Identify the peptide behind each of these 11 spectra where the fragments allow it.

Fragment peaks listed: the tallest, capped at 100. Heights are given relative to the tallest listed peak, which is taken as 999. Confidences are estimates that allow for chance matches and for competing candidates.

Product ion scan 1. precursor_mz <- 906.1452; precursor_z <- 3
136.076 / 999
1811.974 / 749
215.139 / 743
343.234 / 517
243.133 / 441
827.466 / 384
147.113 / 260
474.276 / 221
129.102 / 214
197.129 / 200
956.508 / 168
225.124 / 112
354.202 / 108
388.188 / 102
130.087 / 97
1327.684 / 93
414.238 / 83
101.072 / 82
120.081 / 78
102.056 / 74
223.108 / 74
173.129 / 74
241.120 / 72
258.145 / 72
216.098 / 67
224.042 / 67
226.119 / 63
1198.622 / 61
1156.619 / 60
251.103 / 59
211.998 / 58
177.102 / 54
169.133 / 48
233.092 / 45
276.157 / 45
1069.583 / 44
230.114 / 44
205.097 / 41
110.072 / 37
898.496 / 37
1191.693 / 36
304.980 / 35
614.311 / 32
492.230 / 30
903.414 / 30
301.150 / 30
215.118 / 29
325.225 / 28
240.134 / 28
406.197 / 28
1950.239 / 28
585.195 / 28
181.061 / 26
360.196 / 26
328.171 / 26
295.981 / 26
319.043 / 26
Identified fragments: 101.072 is immonium Q | 102.056 is a1+ | 129.102 is y1-H2O+ | 130.087 is y1-NH3+ | 136.076 is immonium Y | 147.113 is y1+ | 169.133 is internal PV-CO | 197.129 is internal PV | 215.139 is a2+ | 216.098 is internal SQ | 223.108 is internal YS-CO | 225.124 is b2-H2O+ | 230.114 is internal QT | 233.092 is internal YS-H2O | 240.134 is internal KE-H2O | 241.120 is internal PE(me) | 243.133 is b2+ | 251.103 is internal YS | 258.145 is internal KE | 301.150 is internal TQA | 325.225 is y3-H2O+ | 328.171 is internal MPV | 343.234 is y3+ | 354.202 is internal PE(me)I | 388.188 is b3-H2O+ | 406.197 is b3+ | 414.238 is y7++ | 474.276 is y4+ | 827.466 is y7+ | 898.496 is y15++ | 903.414 is b8-H2O+ | 956.508 is y8+ | 1069.583 is y9+ | 1198.622 is y10+ | 1327.684 is y11+
Proposed peptide: ELYSQTQAILNKEEIEPE(me)IMPVK (confidence 0.85)
Mods: methylation on E18 | Formula: C121H198N28O40S | Stretches of unproven order: E1-L2, S4-A8, I9-K12, P17-I19, P21-V22

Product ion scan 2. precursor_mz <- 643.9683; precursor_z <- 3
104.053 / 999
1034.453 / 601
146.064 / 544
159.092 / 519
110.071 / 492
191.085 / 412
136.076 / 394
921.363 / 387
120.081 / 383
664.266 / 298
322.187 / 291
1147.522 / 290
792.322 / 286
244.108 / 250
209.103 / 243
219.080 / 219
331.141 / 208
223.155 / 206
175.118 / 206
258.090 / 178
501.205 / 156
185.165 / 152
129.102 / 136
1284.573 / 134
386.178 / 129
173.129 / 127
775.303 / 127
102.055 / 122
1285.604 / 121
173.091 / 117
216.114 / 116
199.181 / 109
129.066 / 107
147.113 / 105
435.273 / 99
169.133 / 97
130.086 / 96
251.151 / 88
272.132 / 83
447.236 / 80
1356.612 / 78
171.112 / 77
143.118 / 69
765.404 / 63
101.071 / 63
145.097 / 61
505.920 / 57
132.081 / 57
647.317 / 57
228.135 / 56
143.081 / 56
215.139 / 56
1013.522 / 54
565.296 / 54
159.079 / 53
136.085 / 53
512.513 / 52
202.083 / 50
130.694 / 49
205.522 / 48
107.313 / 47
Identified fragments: 101.071 is immonium Q | 102.055 is immonium E | 104.053 is immonium M | 110.071 is immonium H | 136.076 is immonium Y | 159.092 is immonium W | 175.118 is y1+ | 191.085 is a2+ | 209.103 is internal AH | 216.114 is internal GW-CO | 219.080 is b2+ | 223.155 is internal HI-CO | 244.108 is internal GW | 251.151 is internal HI | 258.090 is b3-H2O+ | 272.132 is y2+ | 322.187 is internal LAH | 386.178 is y3+ | 501.205 is y4+ | 664.266 is y5+ | 775.303 is y6-NH3+ | 792.322 is y6+ | 921.363 is y7+ | 1034.453 is y8+ | 1147.522 is y9+ | 1284.573 is y10+
Proposed peptide: MSGWLAHILEQYDNN(-nh3)R (confidence 0.45); else MSGWLAHILEQYDN(-nh3)NR (confidence 0.30)
Positional isomers that this scan does not fully resolve.

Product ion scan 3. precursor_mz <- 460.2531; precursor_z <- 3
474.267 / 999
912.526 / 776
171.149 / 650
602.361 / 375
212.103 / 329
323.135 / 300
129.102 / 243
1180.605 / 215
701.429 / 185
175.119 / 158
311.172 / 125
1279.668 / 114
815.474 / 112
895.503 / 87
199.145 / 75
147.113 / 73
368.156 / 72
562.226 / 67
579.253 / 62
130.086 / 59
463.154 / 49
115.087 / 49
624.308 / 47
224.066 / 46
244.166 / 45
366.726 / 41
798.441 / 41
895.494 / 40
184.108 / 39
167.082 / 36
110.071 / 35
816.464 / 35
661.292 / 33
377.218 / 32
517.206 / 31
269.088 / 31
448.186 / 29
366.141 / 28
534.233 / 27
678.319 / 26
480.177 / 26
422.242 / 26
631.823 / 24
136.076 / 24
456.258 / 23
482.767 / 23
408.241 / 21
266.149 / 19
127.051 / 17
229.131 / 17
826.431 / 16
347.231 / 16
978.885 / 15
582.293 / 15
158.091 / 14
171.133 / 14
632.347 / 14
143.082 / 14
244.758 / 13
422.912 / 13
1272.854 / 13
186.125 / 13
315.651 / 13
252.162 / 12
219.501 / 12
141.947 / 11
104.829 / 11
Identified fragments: 158.091 is y1-NH3+ | 171.149 is a2+ | 175.119 is y1+ | 184.108 is internal NP-CO | 199.145 is b2+ | 212.103 is internal NP | 269.088 is internal N(-nh3)GN | 311.172 is internal PNV | 366.141 is internal N(-nh3)GNP | 368.156 is internal VN(-nh3)GN | 377.218 is y3+ | 408.241 is y7++ | 456.258 is y4-H2O+ | 474.267 is y4+ | 582.293 is y11-NH3++ | 602.361 is y5+ | 631.823 is y12-NH3++ | 661.292 is b7-NH3+ | 678.319 is b7+ | 701.429 is y6+ | 798.441 is y7-NH3+ | 815.474 is y7+ | 895.503 is y8-NH3+ | 912.526 is y8+ | 1180.605 is y11+ | 1279.668 is y12+
Proposed peptide: VVN(-nh3)GNPNVKPTTR (confidence 0.35); else VVNGN(-nh3)PNVKPTTR (confidence 0.35)
Positional isomers that this scan does not fully resolve.

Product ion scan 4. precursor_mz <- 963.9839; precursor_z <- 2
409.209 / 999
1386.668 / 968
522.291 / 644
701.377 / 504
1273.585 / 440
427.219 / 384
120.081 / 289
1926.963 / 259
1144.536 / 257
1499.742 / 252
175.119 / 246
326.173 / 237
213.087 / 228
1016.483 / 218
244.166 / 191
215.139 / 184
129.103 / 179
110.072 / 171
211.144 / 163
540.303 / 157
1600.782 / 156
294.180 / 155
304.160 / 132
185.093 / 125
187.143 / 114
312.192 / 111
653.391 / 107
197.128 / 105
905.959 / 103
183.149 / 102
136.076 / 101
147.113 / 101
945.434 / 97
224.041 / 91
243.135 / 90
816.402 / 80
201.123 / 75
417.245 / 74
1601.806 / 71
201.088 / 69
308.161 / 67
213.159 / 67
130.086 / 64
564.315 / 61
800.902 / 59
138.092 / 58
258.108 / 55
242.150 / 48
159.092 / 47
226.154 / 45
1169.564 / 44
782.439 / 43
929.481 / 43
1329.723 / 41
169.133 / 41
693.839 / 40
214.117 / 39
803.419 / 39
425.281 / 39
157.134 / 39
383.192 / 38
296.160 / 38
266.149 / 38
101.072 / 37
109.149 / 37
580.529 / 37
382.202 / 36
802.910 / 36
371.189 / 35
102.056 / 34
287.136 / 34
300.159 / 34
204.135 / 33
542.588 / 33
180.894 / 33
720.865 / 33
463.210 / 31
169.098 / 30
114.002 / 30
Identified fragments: 101.072 is immonium Q | 102.056 is immonium E | 110.072 is immonium H | 120.081 is immonium F | 175.119 is y1+ | 183.149 is internal PL-CO | 185.093 is a2+ | 187.143 is internal LT-CO | 197.128 is internal LT-H2O | 201.088 is internal AE | 211.144 is internal PL | 213.087 is b2+ | 215.139 is internal LT | 243.135 is internal IE | 258.108 is internal EQ | 287.136 is y2-NH3+ | 294.180 is internal PLT-H2O | 304.160 is y2+ | 308.161 is b3-H2O+ | 312.192 is internal PLT | 326.173 is b3+ | 409.209 is b4-H2O+ | 417.245 is y3+ | 427.219 is b4+ | 522.291 is b5-H2O+ | 540.303 is b5+ | 564.315 is y4+ | 653.391 is b6+ | 693.839 is y11++ | 701.377 is y5+ | 782.439 is b7+ | 800.902 is y13++ | 802.910 is b14-H2O++ | 816.402 is y6+ | 905.959 is y15++ | 945.434 is y7+ | 1016.483 is y8+ | 1144.536 is y9+ | 1273.585 is y10+ | 1386.668 is y11+ | 1499.742 is y12+ | 1600.782 is y13+
Proposed peptide: DPLTIIEQAEDHFIER selected as M+1 (confidence 0.99)
Mods: none | Formula: C85H132N22O29 | Stretches of unproven order: none

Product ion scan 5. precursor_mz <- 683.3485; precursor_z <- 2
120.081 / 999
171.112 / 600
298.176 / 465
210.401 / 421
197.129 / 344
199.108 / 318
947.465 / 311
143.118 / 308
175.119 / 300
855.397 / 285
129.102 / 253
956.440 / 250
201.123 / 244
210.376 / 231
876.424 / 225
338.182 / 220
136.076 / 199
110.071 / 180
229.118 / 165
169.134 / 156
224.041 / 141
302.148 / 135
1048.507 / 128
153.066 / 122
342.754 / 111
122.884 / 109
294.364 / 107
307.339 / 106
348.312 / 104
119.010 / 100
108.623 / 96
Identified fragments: 120.081 is immonium F | 129.102 is y1-H2O+ | 143.118 is a2+ | 171.112 is b2+ | 201.123 is y2-NH3+ | 876.424 is y8+ | 947.465 is y9+ | 1048.507 is y10+
Proposed peptide: VAFTAE(me)EAVESAK (confidence 0.10); else VAFTAEE(me)AVESAK (confidence 0.10); else VAFTAEEAVE(me)SAK (confidence 0.10)
Positional isomers that this scan does not fully resolve.

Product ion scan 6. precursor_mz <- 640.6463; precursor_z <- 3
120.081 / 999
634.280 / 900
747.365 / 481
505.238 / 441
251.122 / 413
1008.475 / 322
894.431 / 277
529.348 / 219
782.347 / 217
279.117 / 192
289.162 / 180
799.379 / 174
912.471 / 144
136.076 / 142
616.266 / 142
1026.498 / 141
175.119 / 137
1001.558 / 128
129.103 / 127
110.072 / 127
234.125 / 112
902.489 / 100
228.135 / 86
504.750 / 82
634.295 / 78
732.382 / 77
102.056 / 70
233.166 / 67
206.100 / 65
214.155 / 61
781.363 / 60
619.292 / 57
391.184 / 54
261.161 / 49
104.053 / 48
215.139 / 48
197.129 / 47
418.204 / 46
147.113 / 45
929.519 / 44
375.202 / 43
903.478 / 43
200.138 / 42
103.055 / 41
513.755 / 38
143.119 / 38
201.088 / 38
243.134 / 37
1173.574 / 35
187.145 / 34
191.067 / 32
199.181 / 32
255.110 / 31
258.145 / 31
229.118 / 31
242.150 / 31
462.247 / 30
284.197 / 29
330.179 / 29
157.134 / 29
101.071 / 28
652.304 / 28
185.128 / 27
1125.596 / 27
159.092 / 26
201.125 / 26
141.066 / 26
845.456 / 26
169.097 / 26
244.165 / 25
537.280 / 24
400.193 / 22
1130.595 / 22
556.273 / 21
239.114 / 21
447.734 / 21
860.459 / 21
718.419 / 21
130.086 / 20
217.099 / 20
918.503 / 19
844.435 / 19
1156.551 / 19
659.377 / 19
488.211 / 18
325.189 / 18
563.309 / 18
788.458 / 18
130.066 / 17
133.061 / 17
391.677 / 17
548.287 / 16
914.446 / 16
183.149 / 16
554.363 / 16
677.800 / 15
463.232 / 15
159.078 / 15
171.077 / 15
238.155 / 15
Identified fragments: 101.071 is a1+ | 102.056 is immonium E | 110.072 is immonium H | 120.081 is immonium F | 175.119 is y1+ | 187.145 is internal IT-CO | 197.129 is internal IT-H2O | 200.138 is internal IN-CO | 214.155 is a2+ | 215.139 is internal IT | 228.135 is internal IN | 233.166 is internal FI-CO | 239.114 is internal TH | 242.150 is b2+ | 243.134 is internal LE | 261.161 is internal FI | 289.162 is y2+ | 325.189 is b3-H2O+ | 375.202 is internal FIN | 391.184 is b7-H2O++ | 391.677 is b7-NH3++ | 400.193 is b7++ | 418.204 is y3+ | 447.734 is b8-H2O++ | 462.247 is b4-H2O+ | 463.232 is b4-NH3+ | 488.211 is y4-NH3+ | 505.238 is y4+ | 513.755 is b9++ | 537.280 is b5+ | 616.266 is y5-H2O+ | 634.280 is y5+ | 634.295 is b6-H2O+ | 652.304 is b6+ | 747.365 is y6+ | 781.363 is b7-H2O+ | 782.347 is b7-NH3+ | 799.379 is b7+ | 894.431 is y7+ | 912.471 is b8+ | 1008.475 is y8+ | 1026.498 is b9+ | 1156.551 is b10-NH3+ | 1173.574 is b10+
Proposed peptide: QITHGN(deam)FINFLESENR (confidence 0.98)
Mods: deamidation on N6 | Formula: C84H126N24O28 | Stretches of unproven order: Q1-I2, T3-G5

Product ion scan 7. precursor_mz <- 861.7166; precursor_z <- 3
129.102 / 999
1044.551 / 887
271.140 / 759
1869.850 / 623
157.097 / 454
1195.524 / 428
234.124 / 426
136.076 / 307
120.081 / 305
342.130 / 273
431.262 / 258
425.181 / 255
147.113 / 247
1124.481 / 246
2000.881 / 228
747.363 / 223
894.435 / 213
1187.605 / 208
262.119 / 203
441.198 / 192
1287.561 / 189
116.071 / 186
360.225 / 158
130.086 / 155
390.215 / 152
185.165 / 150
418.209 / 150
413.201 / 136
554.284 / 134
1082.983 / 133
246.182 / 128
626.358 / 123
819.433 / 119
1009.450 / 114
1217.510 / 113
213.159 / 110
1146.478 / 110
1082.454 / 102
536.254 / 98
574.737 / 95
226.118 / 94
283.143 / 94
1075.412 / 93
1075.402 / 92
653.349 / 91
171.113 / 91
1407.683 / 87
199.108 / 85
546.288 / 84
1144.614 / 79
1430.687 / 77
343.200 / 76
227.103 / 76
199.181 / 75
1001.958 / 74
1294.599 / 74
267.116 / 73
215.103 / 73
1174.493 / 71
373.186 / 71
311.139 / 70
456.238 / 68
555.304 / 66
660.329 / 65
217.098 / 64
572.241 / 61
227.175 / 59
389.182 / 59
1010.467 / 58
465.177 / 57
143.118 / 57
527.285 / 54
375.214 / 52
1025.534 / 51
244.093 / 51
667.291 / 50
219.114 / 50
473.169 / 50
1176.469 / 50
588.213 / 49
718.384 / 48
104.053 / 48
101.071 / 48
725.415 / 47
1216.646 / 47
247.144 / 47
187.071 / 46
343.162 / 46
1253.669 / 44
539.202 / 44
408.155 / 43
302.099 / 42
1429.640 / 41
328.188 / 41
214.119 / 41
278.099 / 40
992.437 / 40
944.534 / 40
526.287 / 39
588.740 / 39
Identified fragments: 104.053 is immonium M | 120.081 is immonium F | 129.102 is a2+ | 130.086 is y1-NH3+ | 136.076 is immonium Y | 143.118 is internal VA-CO | 147.113 is y1+ | 157.097 is b2+ | 171.113 is internal VA | 185.165 is internal VL-CO | 187.071 is internal AD | 213.159 is internal VL | 214.119 is internal VN | 215.103 is internal DV | 234.124 is internal NF-CO | 246.182 is y2+ | 262.119 is internal NF | 271.140 is b3+ | 283.143 is internal FY-CO | 302.099 is internal ADD | 311.139 is internal FY | 328.188 is internal DVL | 343.200 is y3-NH3+ | 360.225 is y3+ | 390.215 is a4+ | 418.209 is b4+ | 425.181 is internal NFY | 431.262 is y4+ | 546.288 is y5+ | 660.329 is y6+ | 747.363 is y7+ | 894.435 is y8+ | 992.437 is y9-NH3+ | 1009.450 is y9+ | 1124.481 is y10+ | 1176.469 is b10+ | 1195.524 is y11+ | 1294.599 is y12+ | 1407.683 is y13+
Proposed peptide: GVNFYMPEDVLVADDFSNDANVK with an aluminium ion in place of three protons (+23.958 Da); the site is not settled (confidence 0.90)

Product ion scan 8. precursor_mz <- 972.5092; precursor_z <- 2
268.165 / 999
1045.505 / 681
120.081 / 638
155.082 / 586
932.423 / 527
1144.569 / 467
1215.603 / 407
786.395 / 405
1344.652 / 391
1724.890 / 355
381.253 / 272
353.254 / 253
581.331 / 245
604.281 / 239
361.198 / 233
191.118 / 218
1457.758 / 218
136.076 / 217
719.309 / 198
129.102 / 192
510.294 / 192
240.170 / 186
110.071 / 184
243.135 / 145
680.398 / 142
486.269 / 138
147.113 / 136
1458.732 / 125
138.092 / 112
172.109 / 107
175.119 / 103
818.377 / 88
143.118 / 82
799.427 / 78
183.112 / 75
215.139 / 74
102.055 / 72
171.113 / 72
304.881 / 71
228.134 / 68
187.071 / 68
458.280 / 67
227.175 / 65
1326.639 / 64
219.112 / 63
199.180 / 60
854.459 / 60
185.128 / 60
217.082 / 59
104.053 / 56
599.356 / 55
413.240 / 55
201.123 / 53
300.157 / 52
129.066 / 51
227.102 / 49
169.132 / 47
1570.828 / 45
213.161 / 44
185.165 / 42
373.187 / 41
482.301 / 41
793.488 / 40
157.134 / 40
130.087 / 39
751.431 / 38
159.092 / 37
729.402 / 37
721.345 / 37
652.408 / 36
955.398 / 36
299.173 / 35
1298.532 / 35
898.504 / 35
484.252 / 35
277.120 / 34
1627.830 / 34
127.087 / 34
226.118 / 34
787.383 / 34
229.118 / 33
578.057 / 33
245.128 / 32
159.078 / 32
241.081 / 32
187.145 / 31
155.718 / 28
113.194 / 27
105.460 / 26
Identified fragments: 102.055 is immonium E | 120.081 is immonium F | 127.087 is internal PG-CO | 143.118 is internal GL-CO | 155.082 is internal PG | 159.092 is immonium W | 171.113 is internal GL | 185.165 is internal VL-CO | 191.118 is a2+ | 199.180 is internal LL-CO | 213.161 is internal VL | 215.139 is internal LE-CO | 219.112 is b2+ | 227.175 is internal LL | 228.134 is internal LN | 243.135 is internal LE | 245.128 is internal FP | 268.165 is internal PGL | 300.157 is internal EAV | 361.198 is y2+ | 373.187 is b4+ | 413.240 is internal GLLE | 486.269 is b5+ | 510.294 is internal PGLLE | 581.331 is internal PGLLEA | 599.356 is b6+ | 604.281 is y4+ | 719.309 is y5+ | 799.427 is b8+ | 818.377 is y6+ | 898.504 is b9+ | 932.423 is y7+ | 1045.505 is y8+ | 1144.569 is y9+ | 1215.603 is y10+ | 1326.639 is y11-H2O+ | 1344.652 is y11+ | 1570.828 is y13+ | 1627.830 is y14+ | 1724.890 is y15+
Proposed peptide: AFPGLLEAVLNVDQDRW selected as M+1 (confidence 0.99)
Mods: none | Formula: C89H135N23O26 | Stretches of unproven order: A1-F2, Q14-D15, R16-W17

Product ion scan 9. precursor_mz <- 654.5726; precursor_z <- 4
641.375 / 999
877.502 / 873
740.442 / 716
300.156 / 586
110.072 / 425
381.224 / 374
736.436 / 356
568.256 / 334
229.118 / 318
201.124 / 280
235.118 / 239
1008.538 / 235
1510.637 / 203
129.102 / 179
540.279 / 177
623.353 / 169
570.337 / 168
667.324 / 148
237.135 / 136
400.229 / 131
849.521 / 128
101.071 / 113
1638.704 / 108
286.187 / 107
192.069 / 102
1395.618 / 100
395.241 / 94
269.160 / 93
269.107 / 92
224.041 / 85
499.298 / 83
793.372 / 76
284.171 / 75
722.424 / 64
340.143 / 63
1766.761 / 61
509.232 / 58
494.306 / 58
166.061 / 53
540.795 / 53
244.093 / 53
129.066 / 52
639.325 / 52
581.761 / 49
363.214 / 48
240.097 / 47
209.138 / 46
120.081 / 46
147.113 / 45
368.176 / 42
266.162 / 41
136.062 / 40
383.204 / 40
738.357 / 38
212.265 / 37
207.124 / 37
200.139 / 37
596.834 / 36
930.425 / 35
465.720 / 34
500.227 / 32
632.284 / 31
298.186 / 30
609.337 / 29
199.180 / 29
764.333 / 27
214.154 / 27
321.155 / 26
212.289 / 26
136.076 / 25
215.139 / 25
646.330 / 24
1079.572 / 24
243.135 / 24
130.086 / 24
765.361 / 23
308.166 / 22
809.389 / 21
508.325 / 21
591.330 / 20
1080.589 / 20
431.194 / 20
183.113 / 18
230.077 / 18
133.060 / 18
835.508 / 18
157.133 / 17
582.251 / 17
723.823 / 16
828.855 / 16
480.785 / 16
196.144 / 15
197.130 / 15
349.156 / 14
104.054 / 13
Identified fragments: -
Proposed peptide: no reliable match

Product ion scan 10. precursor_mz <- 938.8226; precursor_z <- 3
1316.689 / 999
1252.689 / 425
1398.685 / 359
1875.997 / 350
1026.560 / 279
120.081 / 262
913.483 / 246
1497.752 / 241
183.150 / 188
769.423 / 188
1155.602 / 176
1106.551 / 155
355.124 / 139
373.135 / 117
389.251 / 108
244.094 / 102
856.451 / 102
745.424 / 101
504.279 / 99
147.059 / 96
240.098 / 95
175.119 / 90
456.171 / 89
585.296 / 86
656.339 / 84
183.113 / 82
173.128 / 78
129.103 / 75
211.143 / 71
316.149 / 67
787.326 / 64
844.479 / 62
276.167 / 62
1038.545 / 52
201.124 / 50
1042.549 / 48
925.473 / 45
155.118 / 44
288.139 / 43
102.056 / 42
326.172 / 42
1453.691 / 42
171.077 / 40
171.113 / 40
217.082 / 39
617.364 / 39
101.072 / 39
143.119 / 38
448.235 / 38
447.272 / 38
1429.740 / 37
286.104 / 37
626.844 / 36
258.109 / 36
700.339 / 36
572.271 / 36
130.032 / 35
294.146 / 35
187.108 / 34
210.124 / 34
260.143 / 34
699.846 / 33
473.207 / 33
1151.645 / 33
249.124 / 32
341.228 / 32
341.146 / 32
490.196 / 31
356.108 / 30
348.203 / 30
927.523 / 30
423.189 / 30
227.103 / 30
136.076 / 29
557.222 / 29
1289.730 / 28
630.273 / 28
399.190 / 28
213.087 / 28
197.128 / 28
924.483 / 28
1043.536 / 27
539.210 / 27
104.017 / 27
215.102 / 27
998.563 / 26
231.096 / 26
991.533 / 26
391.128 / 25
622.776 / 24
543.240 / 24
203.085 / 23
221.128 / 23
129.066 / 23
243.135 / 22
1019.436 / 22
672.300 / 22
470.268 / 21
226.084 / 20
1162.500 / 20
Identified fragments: 101.072 is immonium Q | 102.056 is immonium E | 143.119 is internal GI-CO | 171.113 is internal GI | 173.128 is internal LS-CO | 175.119 is y1+ | 183.113 is internal LS-H2O | 183.150 is internal PI-CO | 187.108 is internal DV-CO | 197.128 is internal VP | 201.124 is internal LS | 211.143 is internal PI | 215.102 is internal DV | 240.098 is internal EQ-H2O | 243.135 is internal IE | 244.094 is internal QD | 258.109 is internal EQ | 276.167 is y2+ | 326.172 is internal PID | 341.228 is b3+ | 355.124 is internal EQD-H2O | 373.135 is internal EQD | 389.251 is y3+ | 448.235 is b9-H2O++ | 470.268 is b4+ | 473.207 is internal PIDM(ox) | 490.196 is internal DM(ox)VQ | 504.279 is y4+ | 585.296 is b5+ | 617.364 is y5+ | 656.339 is b6+ | 699.846 is b13++ | 700.339 is internal PIDM(ox)VQ | 745.424 is y6+ | 769.423 is b7+ | 844.479 is y7+ | 856.451 is b8+ | 913.483 is b9+ | 927.523 is y8-CH4SO+ | 991.533 is y8+ | 998.563 is a10+ | 1026.560 is b10+ | 1042.549 is y9-CH4SO+ | 1106.551 is y9+ | 1155.602 is b11+ | 1252.689 is y11-CH4SO+ | 1316.689 is y11+ | 1398.685 is b13+ | 1497.752 is b14+
Proposed peptide: RAIEDALSGIEQDVPIDM(ox)VQIDLTR selected as M+1 (confidence 0.99)
Mods: oxidation on M18 | Formula: C119H201N33O43S | Stretches of unproven order: R1-I3, Q12-D13, P15-I16

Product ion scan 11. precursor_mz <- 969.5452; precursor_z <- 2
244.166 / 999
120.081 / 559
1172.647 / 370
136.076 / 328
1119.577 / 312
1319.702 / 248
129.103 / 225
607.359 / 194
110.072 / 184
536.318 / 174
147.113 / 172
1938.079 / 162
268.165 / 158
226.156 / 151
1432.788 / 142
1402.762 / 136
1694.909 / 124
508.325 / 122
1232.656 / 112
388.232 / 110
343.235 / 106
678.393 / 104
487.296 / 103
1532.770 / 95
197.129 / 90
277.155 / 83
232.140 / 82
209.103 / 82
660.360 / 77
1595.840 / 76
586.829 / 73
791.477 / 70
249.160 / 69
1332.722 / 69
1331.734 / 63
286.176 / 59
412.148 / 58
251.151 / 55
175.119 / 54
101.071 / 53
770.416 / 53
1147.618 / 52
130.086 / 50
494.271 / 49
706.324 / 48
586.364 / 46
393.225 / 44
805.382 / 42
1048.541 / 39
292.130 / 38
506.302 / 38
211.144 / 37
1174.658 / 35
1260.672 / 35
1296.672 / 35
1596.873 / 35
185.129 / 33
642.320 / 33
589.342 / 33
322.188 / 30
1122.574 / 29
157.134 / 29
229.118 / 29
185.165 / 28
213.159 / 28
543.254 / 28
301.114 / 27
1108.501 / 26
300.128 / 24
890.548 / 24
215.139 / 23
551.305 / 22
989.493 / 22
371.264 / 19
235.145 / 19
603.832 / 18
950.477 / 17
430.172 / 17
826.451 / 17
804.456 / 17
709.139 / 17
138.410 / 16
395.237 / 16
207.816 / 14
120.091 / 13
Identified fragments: 110.072 is immonium H | 120.081 is immonium F | 129.103 is y1-H2O+ | 130.086 is y1-NH3+ | 136.076 is immonium Y | 147.113 is y1+ | 157.134 is internal AL-CO | 185.129 is internal AL | 185.165 is internal LV-CO | 197.129 is b2-H2O+ | 209.103 is internal HA | 213.159 is internal LV | 215.139 is b2+ | 226.156 is y2-H2O+ | 244.166 is y2+ | 249.160 is internal LY-CO | 251.151 is internal LH | 268.165 is b3-H2O+ | 277.155 is internal LY | 286.176 is b3+ | 322.188 is internal ALH | 343.235 is y3+ | 393.225 is internal ALHA | 506.302 is y4+ | 508.325 is a5+ | 536.318 is b5+ | 551.305 is b12++ | 586.829 is b13++ | 589.342 is b6-H2O+ | 607.359 is b6+ | 660.360 is b14++ | 678.393 is b7+ | 770.416 is y15++ | 791.477 is b8+ | 890.548 is b9+ | 1048.541 is y10+ | 1147.618 is y11+ | 1172.647 is b13+ | 1319.702 is b14+ | 1331.734 is y13+ | 1402.762 is y14+ | 1432.788 is b15+ | 1595.840 is b16+ | 1694.909 is b17+ | 1938.079 is parent+
Proposed peptide: LTALHAALVN(-nh3)GGAFLYVPK (confidence 0.70)

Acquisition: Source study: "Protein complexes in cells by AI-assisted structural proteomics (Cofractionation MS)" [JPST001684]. Sample origin: Bacillus subtilis subsp. subtilis str. 168. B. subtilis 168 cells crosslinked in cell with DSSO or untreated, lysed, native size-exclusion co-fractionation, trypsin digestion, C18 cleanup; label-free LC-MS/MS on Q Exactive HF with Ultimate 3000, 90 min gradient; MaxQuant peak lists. Proteins were cut into peptides with trypsin.